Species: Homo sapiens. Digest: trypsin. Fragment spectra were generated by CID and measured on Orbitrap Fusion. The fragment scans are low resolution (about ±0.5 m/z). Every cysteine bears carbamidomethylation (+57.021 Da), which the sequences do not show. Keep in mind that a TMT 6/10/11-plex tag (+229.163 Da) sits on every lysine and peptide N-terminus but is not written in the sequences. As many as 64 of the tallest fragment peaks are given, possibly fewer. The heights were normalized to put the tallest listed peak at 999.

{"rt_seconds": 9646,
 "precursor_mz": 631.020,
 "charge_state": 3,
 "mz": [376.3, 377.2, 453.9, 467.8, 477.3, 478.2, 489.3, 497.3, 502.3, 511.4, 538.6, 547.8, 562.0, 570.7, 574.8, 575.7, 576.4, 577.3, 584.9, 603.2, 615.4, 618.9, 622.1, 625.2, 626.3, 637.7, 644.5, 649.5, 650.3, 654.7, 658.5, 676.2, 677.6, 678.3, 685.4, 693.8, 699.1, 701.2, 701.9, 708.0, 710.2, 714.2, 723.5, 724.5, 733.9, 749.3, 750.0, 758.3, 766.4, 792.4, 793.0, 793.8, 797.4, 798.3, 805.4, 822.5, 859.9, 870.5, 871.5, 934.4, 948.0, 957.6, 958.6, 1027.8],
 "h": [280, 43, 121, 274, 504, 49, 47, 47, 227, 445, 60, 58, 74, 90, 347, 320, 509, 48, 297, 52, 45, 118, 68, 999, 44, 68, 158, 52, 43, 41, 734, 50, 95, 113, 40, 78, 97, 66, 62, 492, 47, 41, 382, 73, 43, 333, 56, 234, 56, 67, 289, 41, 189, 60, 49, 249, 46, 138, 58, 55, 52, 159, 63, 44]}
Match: FCLFHSFFVTK
ID confidence: 90%
Mods: only the fixed ones; Formula: C87[13C]8H137N17[15N]2O19S; Monoisotopic mass: 1890.0268 Da; Source protein: Myb-binding protein 1A (MYBBP1A, Q9BQG0); Location: 478-488; Precursor neutral mass: 1890.038 Da; Stretches of unproven order: F1-C2, L3-F4
Peak identities: 376.3 -> y1, 467.8 -> b5^2, 477.3 -> y2, 478.2 -> y2 13C, 502.3 -> b6-18^2, 511.4 -> b6^2, 547.8 -> y7^2, 576.4 -> y3, 577.3 -> y3 13C, 584.9 -> b7^2, 625.2 -> precursor-18^3, 658.5 -> b8^2, 678.3 -> y9^2, 699.1 -> b9-18^2, 708.0 -> b9^2, 723.5 -> y4, 724.5 -> y4 13C, 758.3 -> b10^2 or y10^2, 797.4 -> b4, 798.3 -> b4 13C, 870.5 -> y5, 871.5 -> y5 13C, 934.4 -> b5, 957.6 -> y6, 958.6 -> y6 13C